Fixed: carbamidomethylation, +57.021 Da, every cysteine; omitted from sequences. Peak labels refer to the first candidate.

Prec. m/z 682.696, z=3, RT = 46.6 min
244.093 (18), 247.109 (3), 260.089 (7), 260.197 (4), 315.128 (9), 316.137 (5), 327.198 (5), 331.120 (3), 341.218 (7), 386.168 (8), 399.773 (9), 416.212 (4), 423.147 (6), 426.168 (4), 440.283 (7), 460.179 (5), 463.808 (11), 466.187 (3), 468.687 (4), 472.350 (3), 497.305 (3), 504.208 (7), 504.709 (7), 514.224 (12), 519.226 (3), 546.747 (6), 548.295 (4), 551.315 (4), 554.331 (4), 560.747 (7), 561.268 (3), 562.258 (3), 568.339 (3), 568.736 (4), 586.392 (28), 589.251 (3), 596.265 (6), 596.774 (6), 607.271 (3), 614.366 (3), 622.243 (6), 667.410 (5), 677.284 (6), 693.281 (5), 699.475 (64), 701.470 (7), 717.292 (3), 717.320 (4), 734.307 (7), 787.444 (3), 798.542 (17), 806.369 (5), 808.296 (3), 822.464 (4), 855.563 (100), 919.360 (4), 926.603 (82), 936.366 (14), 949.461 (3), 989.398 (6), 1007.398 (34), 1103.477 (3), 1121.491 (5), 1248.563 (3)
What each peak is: b_3 = 244.09 | int GSD = 260.09 | y_2 = 260.20 | b_4 = 315.13 | int INI = 341.22 | b_5 = 386.17 | y_7^2+ = 399.77 | int YGSD = 423.15 | int VINI = 440.28 | y_9^2+ = 463.81 | y_4 = 472.35 | b_6 = 514.22 | y_5 = 586.39 | b_7 = 677.28 | y_6 = 699.48 | b_8-NH3 = 717.29 | b_8 = 734.31 | y_7 = 798.54 | y_16-NH3^2+ = 822.46 | y_8 = 855.56 | y_9 = 926.60 | b_10 = 936.37 | b_11-H2O = 989.40 | b_11 = 1007.40 | b_12-NH3 = 1103.48 | b_14 = 1248.56
Candidates:
1. DGAAAQYGSDAIAGVINIVLK [99%]
Modified residues: none
Molecular formula: C90H148N24O30
Calculated mass: 2045.0793 Da
Cleavages seen: 15 of 20
Measured neutral mass: 2045.066 Da

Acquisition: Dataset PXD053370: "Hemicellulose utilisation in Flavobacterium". The biological source of the sample is Flavobacterium sp. F52. Sample details: strain: DSM2064 (UW101); material: whole cells; medium: minimal A medium with glucose. Proteins were subjected to digestion with trypsin. The mass spectrometer was Orbitrap Fusion.